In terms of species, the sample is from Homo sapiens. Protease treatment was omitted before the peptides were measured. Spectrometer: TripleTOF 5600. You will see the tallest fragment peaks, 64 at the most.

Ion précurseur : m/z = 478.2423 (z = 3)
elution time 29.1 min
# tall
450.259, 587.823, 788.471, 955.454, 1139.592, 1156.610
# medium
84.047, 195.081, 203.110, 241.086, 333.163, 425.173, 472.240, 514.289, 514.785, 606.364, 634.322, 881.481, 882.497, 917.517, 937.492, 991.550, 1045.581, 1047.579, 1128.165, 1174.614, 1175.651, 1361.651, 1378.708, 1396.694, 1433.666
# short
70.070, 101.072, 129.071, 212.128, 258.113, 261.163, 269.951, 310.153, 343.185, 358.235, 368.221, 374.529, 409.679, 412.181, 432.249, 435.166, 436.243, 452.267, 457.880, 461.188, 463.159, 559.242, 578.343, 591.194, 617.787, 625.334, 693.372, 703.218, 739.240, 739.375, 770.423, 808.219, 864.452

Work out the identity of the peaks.
y4 578.343 | y6 +PL 788.471 | y7 +E 917.517 | y8 +Q 1045.581 | y9 +E 1174.614 | y9++ 587.823 | b10++ 634.322 | y3-NH3++ 203.110 | y7-H2O++ 450.259 | y8-H2O++ 514.289 | y8-NH3++ 514.785 | y9-H2O 1156.610 | b2-H2O 241.086 | precursor-H2O+++ 472.240 | immonium Q 101.072

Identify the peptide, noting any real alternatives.
EEEQEPLRKQF
Confidence: very strong, 99%